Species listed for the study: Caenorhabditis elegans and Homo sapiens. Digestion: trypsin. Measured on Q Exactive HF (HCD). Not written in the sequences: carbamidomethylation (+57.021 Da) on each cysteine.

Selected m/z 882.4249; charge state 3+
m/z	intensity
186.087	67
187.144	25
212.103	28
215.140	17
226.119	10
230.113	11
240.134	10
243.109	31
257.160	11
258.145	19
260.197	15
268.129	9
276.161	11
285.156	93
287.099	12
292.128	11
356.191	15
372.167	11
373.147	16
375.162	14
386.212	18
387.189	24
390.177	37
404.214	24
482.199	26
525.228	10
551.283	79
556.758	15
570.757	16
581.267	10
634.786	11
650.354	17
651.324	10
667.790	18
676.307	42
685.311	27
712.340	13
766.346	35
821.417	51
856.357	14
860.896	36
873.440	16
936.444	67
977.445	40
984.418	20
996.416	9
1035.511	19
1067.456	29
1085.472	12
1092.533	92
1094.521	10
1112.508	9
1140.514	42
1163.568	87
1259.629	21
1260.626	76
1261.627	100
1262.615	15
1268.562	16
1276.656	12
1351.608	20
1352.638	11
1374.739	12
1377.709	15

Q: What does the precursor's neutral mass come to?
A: The value is 2644.253 Da, the product of (m/z − 1.00728) and 3.

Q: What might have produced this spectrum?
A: NAVAGTHDPNYQTLAGVDGNVFQEK
Confidence: 99%

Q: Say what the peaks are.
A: 404.214 y3; 551.283 y4; 650.354 y5; 821.417 y7; 936.444 y8; 1035.511 y9; 1092.533 y10; 1163.568 y11; 1276.656 y12; 1377.709 y13; 186.087 b2; 285.156 b3; 356.191 b4; 651.324 b7; 766.346 b8; 977.445 b10; 1140.514 b11; 570.757 b11^2; 1268.562 b12; 634.786 b12^2; 685.311 b13^2; 258.145 y2-18; 387.189 y3-17; 1259.629 y12-17; 268.129 b3-17; 375.162 b8-17^2; 1351.608 b13-18; 676.307 b13-18^2; 257.160 a3; 1112.508 a11; 187.144 internal TL-28; 212.103 internal PN; 215.140 internal TL; 230.113 internal QT; 287.099 internal DGN; 292.128 internal YQ